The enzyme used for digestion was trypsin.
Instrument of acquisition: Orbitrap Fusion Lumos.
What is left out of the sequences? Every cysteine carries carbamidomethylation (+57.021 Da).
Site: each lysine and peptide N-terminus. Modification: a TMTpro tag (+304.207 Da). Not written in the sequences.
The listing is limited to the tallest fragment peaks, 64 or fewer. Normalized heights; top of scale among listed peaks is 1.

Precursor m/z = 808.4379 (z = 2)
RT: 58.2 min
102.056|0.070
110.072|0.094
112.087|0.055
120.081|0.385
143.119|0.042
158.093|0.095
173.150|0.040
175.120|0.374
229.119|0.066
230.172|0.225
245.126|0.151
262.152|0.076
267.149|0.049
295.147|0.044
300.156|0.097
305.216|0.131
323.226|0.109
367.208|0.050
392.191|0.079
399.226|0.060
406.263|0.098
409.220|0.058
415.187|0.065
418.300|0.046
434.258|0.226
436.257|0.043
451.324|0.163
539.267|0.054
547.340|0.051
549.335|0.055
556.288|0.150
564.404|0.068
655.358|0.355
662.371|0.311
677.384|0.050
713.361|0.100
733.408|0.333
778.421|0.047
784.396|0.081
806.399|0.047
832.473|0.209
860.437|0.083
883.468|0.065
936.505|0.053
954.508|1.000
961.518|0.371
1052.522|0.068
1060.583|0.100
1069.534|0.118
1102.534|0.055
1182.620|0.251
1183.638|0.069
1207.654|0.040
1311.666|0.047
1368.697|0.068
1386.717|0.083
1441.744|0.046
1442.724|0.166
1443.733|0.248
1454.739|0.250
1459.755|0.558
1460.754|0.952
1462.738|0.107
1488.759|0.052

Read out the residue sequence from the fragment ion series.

Precursor at m/z 808.4379 and 2+, hence neutral mass 1614.861 Da.

We read the y series from the C-terminus, starting from water plus a proton (19.018):
y1 175.120: +156.102 = R
y2 262.152: +87.032 = S
y3 409.220: +147.068 = F
y4 556.288: +147.068 = F
y5 655.358: +99.070 = V
y6 784.396: +129.038 = E
y7 883.468: +99.072 = V
y8 954.508: +71.040 = A
y9 1069.534: +115.026 = D
y10 1182.620: +113.086 = L/I
Remaining mass between the last y ion and MH+: 433.25 = E with the terminal +304.21

The b ions, taken from the N-terminus, build up from a proton (1.007):
b1 434.258: +433.251 = E with the terminal +304.21
b2 547.340: +113.082 = L/I
b3 662.371: +115.031 = D
b4 733.408: +71.037 = A
b5 832.473: +99.065 = V
b6 961.518: +129.045 = E
b7 1060.583: +99.065 = V
b8 1207.654: +147.071 = F
b10 1441.744: +234.090 = a gap that may be A + Y, or F + S (this step gives no order)
The last b ion falls 156.11 short of MH+ minus water, which corresponds to R

The match is the peptide ELDAVEVFFSR. Its calculated mass is 1614.858 Da. The masses do not tell L from I, so that choice is not read from the ladders.

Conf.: near certain, 99%
Labelled peaks: 102.056 immonium E | 112.087 immonium R-NH3 | 120.081 immonium F | 158.093 y1-NH3 | 175.120 y1 | 229.119 internal-LD | 245.126 y2-NH3 | 262.152 y2 | 267.149 internal-FF-CO | 295.147 internal-FF | 300.156 internal-LDA | 305.216 tag ion | 392.191 y3-NH3 | 399.226 internal-LDAV | 406.263 a1 | 409.220 y3 | 415.187 internal-DAVE | 434.258 b1 | 539.267 y4-NH3 | 547.340 b2 | 556.288 y4 | 655.358 y5 | 662.371 b3 | 733.408 b4 | 784.396 y6 | 832.473 b5 | 883.468 y7 | 936.505 y8-H2O | 954.508 y8 | 961.518 b6 | 1060.583 b7 | 1069.534 y9 | 1182.620 y10 | 1207.654 b8 | 1441.744 b10